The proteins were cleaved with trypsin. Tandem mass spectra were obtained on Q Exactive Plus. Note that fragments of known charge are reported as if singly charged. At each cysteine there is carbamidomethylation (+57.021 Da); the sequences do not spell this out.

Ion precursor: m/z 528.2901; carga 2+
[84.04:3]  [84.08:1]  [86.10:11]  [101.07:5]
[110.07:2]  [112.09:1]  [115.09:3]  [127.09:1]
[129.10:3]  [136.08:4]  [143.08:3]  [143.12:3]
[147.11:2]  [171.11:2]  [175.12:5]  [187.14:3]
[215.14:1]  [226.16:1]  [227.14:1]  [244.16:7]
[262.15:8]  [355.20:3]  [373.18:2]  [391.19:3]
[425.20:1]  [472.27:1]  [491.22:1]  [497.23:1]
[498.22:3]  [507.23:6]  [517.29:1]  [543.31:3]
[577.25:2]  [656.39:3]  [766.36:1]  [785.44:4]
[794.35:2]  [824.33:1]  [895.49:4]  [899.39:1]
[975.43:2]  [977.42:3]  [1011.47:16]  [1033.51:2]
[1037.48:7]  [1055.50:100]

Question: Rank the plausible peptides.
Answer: AAQELAVEPK
ID confidence: very high, 99%

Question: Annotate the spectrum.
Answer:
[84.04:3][immonium E-H2O]  [84.08:1][immonium K-NH3]  [86.10:11][immonium L/I]  [101.07:5][immonium Q]
[110.07:2][none]  [112.09:1][none]  [115.09:3][a2]  [127.09:1][none]
[129.10:3][y1-H2O]  [136.08:4][none]  [143.08:3][b2]  [143.12:3][none]
[147.11:2][y1]  [171.11:2][none]  [175.12:5][none]  [187.14:3][none]
[215.14:1][none]  [226.16:1][y2-H2O]  [227.14:1][y2-NH3]  [244.16:7][y2]
[262.15:8][none]  [355.20:3][y3-H2O]  [373.18:2][none]  [391.19:3][none]
[425.20:1][none]  [472.27:1][y4]  [491.22:1][none]  [497.23:1][none]
[498.22:3][none]  [507.23:6][none]  [517.29:1][none]  [543.31:3][y5]
[577.25:2][none]  [656.39:3][y6]  [766.36:1][none]  [785.44:4][y7]
[794.35:2][none]  [824.33:1][none]  [895.49:4][y8-H2O]  [899.39:1][none]
[975.43:2][none]  [977.42:3][none]  [1011.47:16][none]  [1033.51:2][none]
[1037.48:7][none]  [1055.50:100][none]

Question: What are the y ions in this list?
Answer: y1, y2, y4, y5, y6 and y7.